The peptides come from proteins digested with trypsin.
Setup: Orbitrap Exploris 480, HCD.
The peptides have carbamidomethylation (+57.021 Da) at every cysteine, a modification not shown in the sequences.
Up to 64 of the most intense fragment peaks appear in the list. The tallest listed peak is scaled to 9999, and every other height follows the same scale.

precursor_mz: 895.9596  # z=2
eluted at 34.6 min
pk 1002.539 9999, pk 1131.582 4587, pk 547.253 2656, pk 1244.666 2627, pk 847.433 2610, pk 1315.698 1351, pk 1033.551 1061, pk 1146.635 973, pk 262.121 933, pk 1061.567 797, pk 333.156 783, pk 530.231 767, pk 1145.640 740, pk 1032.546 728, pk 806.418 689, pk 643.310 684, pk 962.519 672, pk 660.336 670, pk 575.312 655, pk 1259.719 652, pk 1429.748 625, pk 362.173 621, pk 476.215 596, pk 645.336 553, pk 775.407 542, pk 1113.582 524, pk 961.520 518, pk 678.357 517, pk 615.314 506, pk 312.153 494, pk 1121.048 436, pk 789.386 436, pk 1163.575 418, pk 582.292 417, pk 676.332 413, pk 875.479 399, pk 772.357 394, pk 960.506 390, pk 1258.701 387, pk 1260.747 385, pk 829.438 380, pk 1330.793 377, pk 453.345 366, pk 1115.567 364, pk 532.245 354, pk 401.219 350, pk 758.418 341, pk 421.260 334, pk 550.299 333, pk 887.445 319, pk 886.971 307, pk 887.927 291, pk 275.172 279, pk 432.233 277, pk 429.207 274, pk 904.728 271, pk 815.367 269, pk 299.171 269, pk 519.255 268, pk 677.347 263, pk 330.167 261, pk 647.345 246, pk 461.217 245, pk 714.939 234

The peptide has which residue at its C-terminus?
Arginine, i.e. R.

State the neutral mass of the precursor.
The calculation (m/z − 1.00728) × 2 returns 1789.905 Da.

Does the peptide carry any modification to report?
Negative.

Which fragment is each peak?
int(FN) at 262.121; int(NAL) at 299.171; int(FNA) at 333.156; b3 at 362.173; y3 at 421.260; b4 at 476.215; a5 at 519.255; b5-NH3 at 530.231; b5 at 547.253; y4 at 550.299; int(PVQQE) at 582.292; b6-NH3 at 643.310; b6 at 660.336; y5 at 678.357; b7-NH3 at 772.357; b7 at 789.386; y6 at 806.418; y14-H2O++ at 829.438; prec-NH3++ at 887.445; y8 at 1002.539; y9 at 1131.582; y10 at 1244.666; y11 at 1315.698; y12 at 1429.748

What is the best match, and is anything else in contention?
DVFNALEPVQQEFVR [confident, 99%]
Likely also present: LSEMALLASVVHTYQK, charge 2, m/z 895.48; its peaks: y2 at 275.172; b3 at 330.167; b5 at 532.245; b7 at 758.418; y6 at 775.407; y9 at 1032.546; y10 at 1145.640